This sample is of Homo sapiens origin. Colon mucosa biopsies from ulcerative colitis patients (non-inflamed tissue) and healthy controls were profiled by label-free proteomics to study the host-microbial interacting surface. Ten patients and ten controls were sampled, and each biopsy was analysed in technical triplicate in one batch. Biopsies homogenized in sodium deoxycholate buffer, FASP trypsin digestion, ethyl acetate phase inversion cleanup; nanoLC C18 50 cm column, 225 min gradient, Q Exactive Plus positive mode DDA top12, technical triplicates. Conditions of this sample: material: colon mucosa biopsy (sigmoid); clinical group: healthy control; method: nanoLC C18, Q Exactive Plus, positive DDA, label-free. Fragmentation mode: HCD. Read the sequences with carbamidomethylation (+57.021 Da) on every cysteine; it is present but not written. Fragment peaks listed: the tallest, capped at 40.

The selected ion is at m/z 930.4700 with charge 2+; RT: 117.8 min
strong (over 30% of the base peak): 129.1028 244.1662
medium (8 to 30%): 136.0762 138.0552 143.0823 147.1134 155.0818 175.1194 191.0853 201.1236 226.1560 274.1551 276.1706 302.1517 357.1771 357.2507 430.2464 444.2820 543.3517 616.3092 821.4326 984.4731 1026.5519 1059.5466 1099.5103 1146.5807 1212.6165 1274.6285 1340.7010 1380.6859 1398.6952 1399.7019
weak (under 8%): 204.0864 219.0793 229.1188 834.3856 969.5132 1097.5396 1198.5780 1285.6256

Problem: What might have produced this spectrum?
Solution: SMPGFKGEGPDVDVSLPK
Confidence: 0.99

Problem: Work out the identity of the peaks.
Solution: 129.10 is y1-H2O | 147.11 is y1 | 155.08 is internal PG | 191.09 is a2 | 201.12 is internal SL | 219.08 is b2 | 226.16 is y2-H2O | 244.17 is y2 | 276.17 is internal FK | 302.15 is internal PGF | 357.25 is y3 | 430.25 is internal PGFK | 444.28 is y4 | 543.35 is y5 | 616.31 is internal PGFKGE | 821.43 is y16++ | 834.39 is b8 | 1026.55 is y10 | 1212.62 is y12 | 1340.70 is y13

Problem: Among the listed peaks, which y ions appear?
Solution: y1, y2, y3, y4, y5, y10, y12, y13 and y16.

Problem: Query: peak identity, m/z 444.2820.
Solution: At m/z 444.2820 the ion is y4, which denotes the last 4 residues (SLPK), charge 1+.